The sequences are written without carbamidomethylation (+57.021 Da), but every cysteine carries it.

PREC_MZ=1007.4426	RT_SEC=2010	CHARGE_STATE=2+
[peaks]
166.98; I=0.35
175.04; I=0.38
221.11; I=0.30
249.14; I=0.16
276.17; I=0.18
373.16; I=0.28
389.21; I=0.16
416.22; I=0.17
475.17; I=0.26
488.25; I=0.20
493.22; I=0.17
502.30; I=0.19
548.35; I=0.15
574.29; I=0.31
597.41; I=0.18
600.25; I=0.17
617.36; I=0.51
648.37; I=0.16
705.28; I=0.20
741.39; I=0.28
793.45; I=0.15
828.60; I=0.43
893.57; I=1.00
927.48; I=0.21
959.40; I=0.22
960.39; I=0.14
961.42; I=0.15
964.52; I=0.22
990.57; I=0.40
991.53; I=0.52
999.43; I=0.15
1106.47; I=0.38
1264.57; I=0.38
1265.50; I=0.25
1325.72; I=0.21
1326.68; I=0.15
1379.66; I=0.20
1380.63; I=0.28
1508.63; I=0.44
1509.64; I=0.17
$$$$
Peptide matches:
* TFTGVEDGTFMSGSSAYEK | 99%
Modifications: none
Calculated monoisotopic mass: 2012.8673 Da
Mass error: +1.6 ppm
Matched intensity: 41%
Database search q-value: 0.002
Neutral mass: 2012.871 Da
Stretches of unproven order: T1-F2, T3-V5, G8-T9, M11-S12, G13-S14, S15-Y17, E18-K19
Ion assignments:
a2	221.11
b2	249.14
y2	276.17
b4-H2O	389.21
b5-H2O	488.25
y4-NH3	493.22
y5	597.41
b6-H2O	617.36
y7	741.39
y9	959.40
y9 M+1	960.39
precursor-NH3²⁺	999.43
y10	1106.47
y12	1264.57
y12 M+1	1265.50
y13	1379.66
y14	1508.63
y14 M+1	1509.64

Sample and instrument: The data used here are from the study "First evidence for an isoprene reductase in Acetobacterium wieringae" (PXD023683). An anaerobic enrichment culture dominated by Acetobacterium wieringae (with a minor Comamonas sp.) was grown on H2/bicarbonate with or without isoprene to find proteins involved in isoprene reduction to methylbutene. Label-free comparative metaproteomics of replicate cultures from both conditions was combined with metagenome-assembled genomes. Conditions of this sample: organism: enrichment culture (Acetobacterium wieringae and Comamonas sp.); material: cells; medium: H2/bicarbonate minimal medium; treatment: isoprene; time: 10 days. Cleavage enzyme: trypsin. Instrument = Orbitrap Fusion Lumos; fragmentation = HCD. Expect fragment mass errors of up to 0.5 m/z.